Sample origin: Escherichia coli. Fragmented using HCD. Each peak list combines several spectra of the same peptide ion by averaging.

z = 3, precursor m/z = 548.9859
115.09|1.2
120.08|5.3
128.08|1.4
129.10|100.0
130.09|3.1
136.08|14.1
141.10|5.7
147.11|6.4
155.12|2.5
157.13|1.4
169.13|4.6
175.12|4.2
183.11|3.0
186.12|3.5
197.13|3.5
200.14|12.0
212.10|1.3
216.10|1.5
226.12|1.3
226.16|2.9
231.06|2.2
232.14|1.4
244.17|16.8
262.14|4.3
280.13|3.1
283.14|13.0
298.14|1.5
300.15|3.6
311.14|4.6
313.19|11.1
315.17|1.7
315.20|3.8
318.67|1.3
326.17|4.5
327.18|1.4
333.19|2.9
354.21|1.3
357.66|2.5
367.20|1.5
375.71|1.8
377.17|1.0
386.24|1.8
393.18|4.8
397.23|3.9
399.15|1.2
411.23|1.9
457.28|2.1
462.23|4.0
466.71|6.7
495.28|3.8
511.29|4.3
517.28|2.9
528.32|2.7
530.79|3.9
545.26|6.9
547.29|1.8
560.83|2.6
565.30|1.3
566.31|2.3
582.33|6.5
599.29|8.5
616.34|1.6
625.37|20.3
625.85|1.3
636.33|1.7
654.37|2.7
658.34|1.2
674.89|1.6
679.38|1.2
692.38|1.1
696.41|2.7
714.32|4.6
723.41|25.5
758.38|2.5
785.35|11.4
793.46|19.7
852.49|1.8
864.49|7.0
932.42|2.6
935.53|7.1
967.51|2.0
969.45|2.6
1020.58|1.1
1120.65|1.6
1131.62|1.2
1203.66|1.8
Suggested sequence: [+43.0058]-AKPIEKAAPAPAAAAPK 50% / AKPIEK[+43.0058]AAPAPAAAAPK 45%
Assigned peaks under the best match: 129.10 y1-H2O+, 130.09 y1-NH3+, 147.11 y1+, 226.12 b2-NH3+, 226.16 y2-H2O+, 244.17 y2+, 313.19 y7++, 315.20 y3+, 386.24 y4+, 397.23 y9++, 457.28 y5+, 511.29 y6-NH3+, 528.32 y6+, 565.30 b5-NH3+, 582.33 b5+, 625.37 y7+, 679.38 y8-NH3+, 696.41 y8+, 793.46 y9+, 852.49 b8+, 864.49 y10+, 935.53 y11+, 1020.58 b10+